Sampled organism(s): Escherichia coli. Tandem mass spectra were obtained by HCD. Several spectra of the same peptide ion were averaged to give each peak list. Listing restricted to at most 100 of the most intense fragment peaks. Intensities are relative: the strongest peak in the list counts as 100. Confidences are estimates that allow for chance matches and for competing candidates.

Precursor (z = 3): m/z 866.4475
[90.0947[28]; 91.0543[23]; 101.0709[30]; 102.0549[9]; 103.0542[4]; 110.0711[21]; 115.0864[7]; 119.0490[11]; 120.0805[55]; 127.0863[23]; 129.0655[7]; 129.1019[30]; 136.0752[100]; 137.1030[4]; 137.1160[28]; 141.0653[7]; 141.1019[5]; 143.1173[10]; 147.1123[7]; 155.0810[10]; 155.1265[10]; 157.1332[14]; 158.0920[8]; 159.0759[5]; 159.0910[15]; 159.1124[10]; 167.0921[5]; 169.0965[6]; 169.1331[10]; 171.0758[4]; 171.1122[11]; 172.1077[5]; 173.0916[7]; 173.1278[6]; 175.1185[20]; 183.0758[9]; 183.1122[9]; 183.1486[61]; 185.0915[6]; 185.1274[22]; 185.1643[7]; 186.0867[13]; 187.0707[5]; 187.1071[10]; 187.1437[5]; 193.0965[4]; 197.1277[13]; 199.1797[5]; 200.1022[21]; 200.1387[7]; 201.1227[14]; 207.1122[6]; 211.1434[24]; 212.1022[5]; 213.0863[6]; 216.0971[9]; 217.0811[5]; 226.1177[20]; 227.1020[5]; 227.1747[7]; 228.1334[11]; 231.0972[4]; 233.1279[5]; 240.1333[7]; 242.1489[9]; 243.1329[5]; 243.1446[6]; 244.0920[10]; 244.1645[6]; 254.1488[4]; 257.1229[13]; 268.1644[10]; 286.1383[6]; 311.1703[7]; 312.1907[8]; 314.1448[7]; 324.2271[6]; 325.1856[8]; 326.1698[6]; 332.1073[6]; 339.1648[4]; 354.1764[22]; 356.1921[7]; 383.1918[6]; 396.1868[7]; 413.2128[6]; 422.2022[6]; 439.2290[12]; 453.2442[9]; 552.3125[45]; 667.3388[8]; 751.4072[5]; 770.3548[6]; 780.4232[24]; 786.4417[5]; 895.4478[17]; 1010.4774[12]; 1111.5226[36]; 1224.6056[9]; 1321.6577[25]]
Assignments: y1 +R 175.12; y3 +YT 439.23; y4 +I 552.31; y5 +D 667.34; y6 +L 780.42; y7 +D 895.45; y8 +D 1010.48; y9 +T 1111.52; y10 +I 1224.61; y11 +P 1321.66; b2 +AQ 200.10; b3 +G 257.12; b4 +V 356.19; y1-NH3 158.09; y3-NH3 422.20; b2-NH3 183.08; b4-NH3 339.16; b8-H2O 751.41; a2 172.11; internal PIT 312.19; internal TDD 332.11; internal QGVQ 413.21; Imm-Q 101.07; Imm-Y 136.08
Candidate peptides: {"AQGVQLTAK[Methylthio]LGYPITDDLDIYTR": "confident, 99%"}
Calculated mass: 2596.3207 Da | Intensity explained: 34% | Cleavages seen: 13 of 22 | Source protein: Outer membrane protein A (ompA, P0A910) | Location: 95-117 | Residues the ladder does not order: A1-Q2, Q5-Y12, Y21-T22